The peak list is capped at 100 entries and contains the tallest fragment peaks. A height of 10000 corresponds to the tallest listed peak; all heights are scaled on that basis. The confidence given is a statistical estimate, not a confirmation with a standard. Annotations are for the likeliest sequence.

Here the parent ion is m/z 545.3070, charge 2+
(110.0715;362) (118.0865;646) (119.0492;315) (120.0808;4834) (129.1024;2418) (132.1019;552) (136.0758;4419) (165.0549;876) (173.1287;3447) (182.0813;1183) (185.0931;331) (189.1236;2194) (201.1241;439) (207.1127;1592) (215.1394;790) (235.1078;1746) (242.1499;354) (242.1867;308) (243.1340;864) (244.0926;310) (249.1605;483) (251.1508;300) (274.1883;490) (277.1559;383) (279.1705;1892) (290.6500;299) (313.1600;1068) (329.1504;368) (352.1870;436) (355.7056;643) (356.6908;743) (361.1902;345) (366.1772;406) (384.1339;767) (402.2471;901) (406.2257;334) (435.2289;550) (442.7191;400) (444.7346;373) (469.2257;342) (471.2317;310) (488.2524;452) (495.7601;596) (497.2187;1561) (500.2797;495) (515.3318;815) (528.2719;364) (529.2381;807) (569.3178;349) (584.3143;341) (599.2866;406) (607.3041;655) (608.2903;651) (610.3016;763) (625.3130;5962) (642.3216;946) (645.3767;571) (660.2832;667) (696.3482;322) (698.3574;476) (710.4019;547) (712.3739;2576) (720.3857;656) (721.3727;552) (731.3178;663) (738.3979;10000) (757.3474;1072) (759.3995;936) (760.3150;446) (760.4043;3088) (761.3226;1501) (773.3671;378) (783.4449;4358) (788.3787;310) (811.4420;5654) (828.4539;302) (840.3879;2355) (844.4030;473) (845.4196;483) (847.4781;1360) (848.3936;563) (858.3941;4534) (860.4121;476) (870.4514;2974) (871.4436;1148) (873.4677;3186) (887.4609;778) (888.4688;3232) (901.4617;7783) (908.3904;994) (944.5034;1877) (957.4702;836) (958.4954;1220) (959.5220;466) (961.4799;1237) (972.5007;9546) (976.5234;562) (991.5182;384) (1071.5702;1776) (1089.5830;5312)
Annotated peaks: 132.1019 is y1 +L | 279.1705 is y2 +F | 847.4781 is y7 | 976.5234 is y8 +E | 243.1340 is b2 +IE | 584.3143 is b5 +ARN | 712.3739 is b6 +Q | 356.6908 is b6²⁺ | 811.4420 is b7 +V | 406.2257 is b7²⁺ | 215.1394 is a2 | 783.4449 is a7 | 120.0808 is imm(F)
Top hit: IEARNQVFL
How sure: near certain, 99%
Molecular formula: C49H80N14O14
Bonds covered: 6 of 8
From protein: Macrophage metalloelastase (MMP12, P39900)
Protein positions: 338-346
Further peaks fit a co-eluting peptide: KLMDHIYAV (2+, m/z 545.29): 118.0865 is y1 | 189.1236 is y2 | 242.1867 is b2 | 352.1870 is y3 | 488.2524 is b4 | 625.3130 is b5 | 738.3979 is b6 | 848.3936 is y7 | 901.4617 is b7 | 961.4799 is y8 | 972.5007 is b8

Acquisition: The biological material was derived from Homo sapiens. Sample conditions: material: primary tumor tissue (colon); clinical group: colorectal adenocarcinoma; extract: HLA class I peptides (W6/32 immunoprecipitation). Digestion enzyme: none used. Data acquired on Orbitrap Ascend.